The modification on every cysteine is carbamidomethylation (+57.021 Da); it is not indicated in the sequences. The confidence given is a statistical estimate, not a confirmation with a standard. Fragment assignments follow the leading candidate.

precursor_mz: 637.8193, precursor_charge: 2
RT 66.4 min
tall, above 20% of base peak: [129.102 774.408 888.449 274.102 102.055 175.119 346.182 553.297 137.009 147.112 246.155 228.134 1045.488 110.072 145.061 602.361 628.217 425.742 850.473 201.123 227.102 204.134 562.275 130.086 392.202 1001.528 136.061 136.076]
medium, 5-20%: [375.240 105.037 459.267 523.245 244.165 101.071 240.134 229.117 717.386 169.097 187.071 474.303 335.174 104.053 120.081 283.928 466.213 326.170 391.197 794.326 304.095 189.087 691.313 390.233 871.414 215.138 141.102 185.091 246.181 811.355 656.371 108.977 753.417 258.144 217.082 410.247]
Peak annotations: y1 +R at 175.12, y4 +VSL at 474.30, y5 +Q at 602.36, y6 +D at 717.39, y7 +G at 774.41, y8 +N at 888.45, y9 +L at 1001.53, b2 +SG at 145.06, b3 +E at 274.10, y8-NH3 at 871.41, immonium Q at 101.07, immonium E at 102.06
Assignment: SGELNGDQVSLR
Conf.: near certain
Competing matches: none
Modified residues: none; Formula: C51H87N17O21; Calculated monoisotopic mass: 1273.6262 Da; Precursor mass error: -1.7 ppm; Matched intensity: 27%; Cleavages seen: 8 of 11; Order not shown by the fragments: S1-G2, V9-L11

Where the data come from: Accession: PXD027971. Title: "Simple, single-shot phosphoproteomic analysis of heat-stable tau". Species in the dataset: Macaca mulatta and Rattus norvegicus. Protease used: trypsin. Data acquired on Q Exactive.